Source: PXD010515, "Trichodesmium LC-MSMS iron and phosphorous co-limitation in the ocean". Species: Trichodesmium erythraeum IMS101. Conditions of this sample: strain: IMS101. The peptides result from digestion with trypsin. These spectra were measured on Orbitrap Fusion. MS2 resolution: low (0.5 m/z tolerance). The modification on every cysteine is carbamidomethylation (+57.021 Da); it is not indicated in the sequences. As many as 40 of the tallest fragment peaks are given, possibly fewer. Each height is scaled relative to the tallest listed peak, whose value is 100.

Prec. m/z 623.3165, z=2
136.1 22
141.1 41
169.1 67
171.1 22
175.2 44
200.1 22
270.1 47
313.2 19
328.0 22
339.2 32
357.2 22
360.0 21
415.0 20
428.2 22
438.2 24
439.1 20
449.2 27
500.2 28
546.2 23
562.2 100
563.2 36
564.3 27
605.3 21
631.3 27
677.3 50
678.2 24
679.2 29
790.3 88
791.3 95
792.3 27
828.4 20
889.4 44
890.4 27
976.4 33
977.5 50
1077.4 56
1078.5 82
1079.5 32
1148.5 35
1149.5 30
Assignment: PATSVLDINCR - firm
Modifications: only the fixed ones
Theoretical neutral mass: 1244.6183 Da
Explained intensity: 57%
Bonds covered: 9 of 10
Protein: Glucose-methanol-choline oxidoreductase (Tery_0275, Q119R7)
Location: 454-464
Protein's organism: Trichodesmium erythraeum
Precursor neutral mass: 1244.618 Da
Peptide ends: one end was not made by the enzyme
Annotation: 141.1 a2, 169.1 b2, 175.2 y1, 270.1 b3, 339.2 y5(2+) or b4-H2O, 357.2 b4, 428.2 a5, 438.2 b5-H2O, 449.2 y3, 562.2 y4, 563.2 y4 isotope, 677.3 y5, 678.2 y5 isotope, 790.3 y6, 889.4 y7, 890.4 y7 isotope, 976.4 y8, 1077.4 y9, 1148.5 y10, 1149.5 y10 isotope